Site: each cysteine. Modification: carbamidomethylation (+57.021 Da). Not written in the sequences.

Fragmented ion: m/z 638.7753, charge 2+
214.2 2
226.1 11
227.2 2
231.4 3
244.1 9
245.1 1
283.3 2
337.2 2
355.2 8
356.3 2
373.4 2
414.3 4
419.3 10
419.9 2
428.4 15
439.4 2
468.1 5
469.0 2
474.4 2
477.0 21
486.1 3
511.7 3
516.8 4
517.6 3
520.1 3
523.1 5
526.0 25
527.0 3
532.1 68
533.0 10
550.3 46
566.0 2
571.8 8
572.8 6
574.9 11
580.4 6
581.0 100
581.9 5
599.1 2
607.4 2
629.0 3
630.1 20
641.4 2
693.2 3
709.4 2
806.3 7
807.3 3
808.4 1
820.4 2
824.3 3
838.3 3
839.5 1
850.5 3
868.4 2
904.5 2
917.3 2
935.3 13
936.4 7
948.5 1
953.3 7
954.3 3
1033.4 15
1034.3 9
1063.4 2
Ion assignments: y2 (244.1) | y4 (486.1) | y8 2+ (532.1) | b2 (214.2) | b7 (904.5) | b8 (1033.4) | y2-H2O (226.1) | y3-H2O (355.2) | y9-H3PO4 2+ (511.7) | b4-NH3 (520.1) | b6-H3PO4 (693.2) | b7-H3PO4 (806.3) | b8-H3PO4 (935.3) | b9-H3PO4 2+ (516.8) | y3-H2O M+1 (356.3) | b7-H3PO4 M+1 (807.3) | b8-H3PO4 M+1 (936.4) | b8 M+1 (1034.3)
Interpretation: RGS[Phospho]RS[Phospho]SIEPK (0.50); or RGS[Phospho]RSS[Phospho]IEPK (0.35); or RGSRS[Phospho]S[Phospho]IEPK (0.10)
Protein's organism: Mus musculus

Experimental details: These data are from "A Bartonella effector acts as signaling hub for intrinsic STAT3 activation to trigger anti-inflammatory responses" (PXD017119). The material is from Mus musculus. The sample: strain: JAWS II; extract: TiO2 phosphopeptide enrichment. Which instrument? LTQ Orbitrap Elite. Fragments were measured at unit resolution, so match them within 0.5 m/z.